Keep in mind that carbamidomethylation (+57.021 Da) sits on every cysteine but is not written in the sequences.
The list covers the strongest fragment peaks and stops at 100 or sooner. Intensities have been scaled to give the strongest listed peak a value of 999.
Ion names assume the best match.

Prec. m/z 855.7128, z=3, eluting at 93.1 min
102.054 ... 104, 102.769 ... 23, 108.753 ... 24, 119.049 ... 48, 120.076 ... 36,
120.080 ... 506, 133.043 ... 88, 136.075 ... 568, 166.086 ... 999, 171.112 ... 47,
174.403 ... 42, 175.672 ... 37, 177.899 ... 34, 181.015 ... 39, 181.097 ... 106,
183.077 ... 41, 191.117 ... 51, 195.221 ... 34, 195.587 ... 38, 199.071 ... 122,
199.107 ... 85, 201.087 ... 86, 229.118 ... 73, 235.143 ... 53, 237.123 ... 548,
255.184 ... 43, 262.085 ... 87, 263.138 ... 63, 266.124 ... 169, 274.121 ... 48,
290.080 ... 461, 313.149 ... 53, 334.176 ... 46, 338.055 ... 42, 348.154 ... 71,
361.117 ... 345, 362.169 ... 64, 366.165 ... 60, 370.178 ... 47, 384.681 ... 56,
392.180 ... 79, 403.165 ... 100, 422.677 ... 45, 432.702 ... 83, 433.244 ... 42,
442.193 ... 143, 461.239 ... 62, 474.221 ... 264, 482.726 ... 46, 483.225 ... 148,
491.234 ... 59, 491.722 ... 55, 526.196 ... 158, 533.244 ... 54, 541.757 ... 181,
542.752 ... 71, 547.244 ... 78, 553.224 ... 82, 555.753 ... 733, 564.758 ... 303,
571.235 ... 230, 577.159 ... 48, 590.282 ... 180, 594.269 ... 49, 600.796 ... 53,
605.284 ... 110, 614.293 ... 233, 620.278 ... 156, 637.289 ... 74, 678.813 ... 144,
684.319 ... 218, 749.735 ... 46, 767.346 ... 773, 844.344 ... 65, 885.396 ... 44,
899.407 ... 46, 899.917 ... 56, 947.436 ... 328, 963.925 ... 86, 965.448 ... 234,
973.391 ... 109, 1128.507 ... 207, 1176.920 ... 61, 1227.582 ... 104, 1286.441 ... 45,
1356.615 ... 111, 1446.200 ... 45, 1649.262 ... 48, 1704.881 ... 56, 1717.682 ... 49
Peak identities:
102.054: immonium E
120.080: immonium F
133.043: immonium C(cam)
136.075: immonium Y
166.086: y1
171.112: internal PT-CO
181.097: internal PT-H2O
183.077: internal EA-H2O
199.107: internal PT
201.087: internal EA
229.118: internal VE
235.143: internal YV-CO
237.123: y2
262.085: internal CE-CO
263.138: internal YV
266.124: b2
274.121: internal IC
290.080: internal CE
313.149: internal PTN
348.154: y3-H2O
361.117: internal CEA
362.169: internal PTY
366.165: y3
392.180: internal YVE
403.165: internal EIC
432.702: b7++
442.193: internal EPTN
461.239: internal PTYV
474.221: b8-H2O++
483.225: b8++
491.234: b4
526.196: y4
555.753: b9-H2O++
564.758: b9++
571.235: internal PTNEE
590.282: internal PTYVE
605.284: b10-H2O++
614.293: b10++
620.278: b5
678.813: b11++
684.319: internal PTNEEI
767.346: b6
899.407: b15++
899.917: b15++ iso1
947.436: b8-H2O
963.925: b16++
965.448: b8
1128.507: b9
1227.582: b10
1356.615: b11
Peptide call: HQPQEFPTYVEPTNEEICEAF [99%]
Calculated monoisotopic mass: 2564.1166 Da
Error: +0.0 ppm
Protein's organism: Equus caballus
Measured neutral mass: 2564.117 Da
Cleavage: one end was not made by the enzyme
Order taken from the database: H1-Q2, P3-Q4, P12-E15

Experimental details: Species of origin: Equus caballus. Experimental condition: material: pregnant mare serum gonadotropin product; product: company C. The peptides come from proteins digested with trypsin. For these measurements the instrument was Q Exactive.